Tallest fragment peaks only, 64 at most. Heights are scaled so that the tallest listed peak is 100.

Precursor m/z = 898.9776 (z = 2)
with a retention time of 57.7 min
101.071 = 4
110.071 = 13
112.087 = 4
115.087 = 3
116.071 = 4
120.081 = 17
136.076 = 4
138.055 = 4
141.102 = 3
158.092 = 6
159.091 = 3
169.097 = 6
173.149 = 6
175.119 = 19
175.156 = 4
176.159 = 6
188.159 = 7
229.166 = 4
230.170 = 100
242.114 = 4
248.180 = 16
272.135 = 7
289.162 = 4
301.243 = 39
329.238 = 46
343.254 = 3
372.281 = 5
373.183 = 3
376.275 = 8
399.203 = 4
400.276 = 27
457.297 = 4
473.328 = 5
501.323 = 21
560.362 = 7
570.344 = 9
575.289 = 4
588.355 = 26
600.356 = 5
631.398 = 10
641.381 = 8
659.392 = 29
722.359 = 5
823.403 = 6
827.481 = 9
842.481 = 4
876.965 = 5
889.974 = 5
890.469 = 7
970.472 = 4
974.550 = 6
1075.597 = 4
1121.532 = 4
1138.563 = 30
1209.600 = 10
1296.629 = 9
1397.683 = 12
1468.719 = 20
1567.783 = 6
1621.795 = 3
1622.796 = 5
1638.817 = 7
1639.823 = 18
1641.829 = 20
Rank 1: [TMT6plex]-VATSAPAFTFGQTNR, probability 0.99
PTMs: a TMT 6/10/11-plex tag on the N-terminus; Chemical formula: C77[13C]4H126N21[15N]O24; Mass error: -0.7 ppm; Explained intensity: 76%; Cleavages seen: 11 of 14; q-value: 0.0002; Taxon: Oreochromis niloticus; Measured neutral mass: 1795.941 Da
What each peak is:
m/z 230.17: whole tag
m/z 329.24: b(1)
m/z 301.24: a(1)
m/z 1138.56: y(10)
m/z 659.39: b(5)
m/z 400.28: b(2)
m/z 588.36: b(4)
m/z 501.32: b(3)
m/z 1468.72: y(14)
m/z 175.12: y(1)
m/z 120.08: immonium F
m/z 1397.68: y(13)
m/z 1209.60: y(11)
m/z 631.40: a(5)
m/z 570.34: b(4)-H2O
m/z 1296.63: y(12)
m/z 827.48: b(7)
m/z 641.38: b(5)-H2O
m/z 890.47: precursor-NH3++
m/z 272.14: y(2)-NH3
m/z 560.36: a(4)
m/z 169.10: int(AP)
m/z 974.55: b(8)
m/z 823.40: y(7)
m/z 158.09: y(1)-NH3
m/z 372.28: a(2)
m/z 722.36: y(6)
m/z 889.97: precursor-H2O++
m/z 473.33: a(3)
m/z 970.47: y(8)
m/z 112.09: immonium R-NH3
m/z 1121.53: y(10)-NH3
m/z 289.16: y(2)
m/z 101.07: immonium Q
m/z 1075.60: b(9)
m/z 575.29: y(5)
m/z 373.18: y(3)-NH3
m/z 141.10: int(AP-CO)

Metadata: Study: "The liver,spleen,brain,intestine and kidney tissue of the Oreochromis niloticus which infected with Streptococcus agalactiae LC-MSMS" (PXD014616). Sample from Oreochromis niloticus niloticus. Sample details: fraction: 10. enzyme=trypsin. Fragmentation was carried out by HCD, with Q Exactive as the instrument.